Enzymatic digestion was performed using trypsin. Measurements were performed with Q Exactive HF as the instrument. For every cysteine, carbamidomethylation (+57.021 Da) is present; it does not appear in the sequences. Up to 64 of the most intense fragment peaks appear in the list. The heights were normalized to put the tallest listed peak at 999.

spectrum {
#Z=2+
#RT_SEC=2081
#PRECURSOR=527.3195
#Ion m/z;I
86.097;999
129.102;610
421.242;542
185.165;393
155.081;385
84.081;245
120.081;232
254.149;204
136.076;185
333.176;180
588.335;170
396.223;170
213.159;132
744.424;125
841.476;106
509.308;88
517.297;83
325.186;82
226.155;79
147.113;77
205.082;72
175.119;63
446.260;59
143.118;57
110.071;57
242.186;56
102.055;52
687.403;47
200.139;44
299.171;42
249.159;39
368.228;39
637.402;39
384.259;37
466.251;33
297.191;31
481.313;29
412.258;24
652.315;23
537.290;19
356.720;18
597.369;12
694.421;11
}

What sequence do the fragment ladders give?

Precursor m/z = 527.3195, charge = 2+, neutral mass = 1052.624 Da.

From a start of water plus a proton (19.018), the y ions read from the C-terminal end:
y(n) 205.082: +186.064 = a gap (could be W, or A + D, or E + G, in either order)
y(n) 333.176: +128.094 = K
y(n) 446.260: +113.084 = L/I
y(n) 517.297: +71.037 = A
y(n) 588.335: +71.038 = A
y(n) 687.403: +99.068 = V
y(n) 744.424: +57.021 = G
y(n) 841.476: +97.052 = P
From the last y ion to the whole peptide (MH+): 212.16 = a gap (could be L/I + V, in either order)

Sequence with mass gaps: [212.16]PGVAALK[186.064]. L = Leu or Ile.

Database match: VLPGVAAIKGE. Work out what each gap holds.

VL accounts for the 212.16 gap (calc. 212.152).
GE accounts for the 186.064 gap (calc. 186.064).
Peptide mass: 1052.623 Da (calculated).

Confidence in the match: very strong
Ions assigned: 86.097 (Imm-L/I), 421.242 (y9^2), 185.165 (a2), 155.081 (internal PG), 84.081 (Imm-K-NH3), 254.149 (internal PGV), 333.176 (y3), 588.335 (y6), 396.223 (internal PGVAA), 213.159 (b2), 744.424 (y8), 841.476 (y9), 509.308 (internal PGVAAI), 517.297 (y5), 325.186 (internal PGVA), 205.082 (y2), 446.260 (y4), 242.186 (internal IK), 102.055 (Imm-E), 687.403 (y7), 299.171 (internal GVAA), 384.259 (internal AAIK)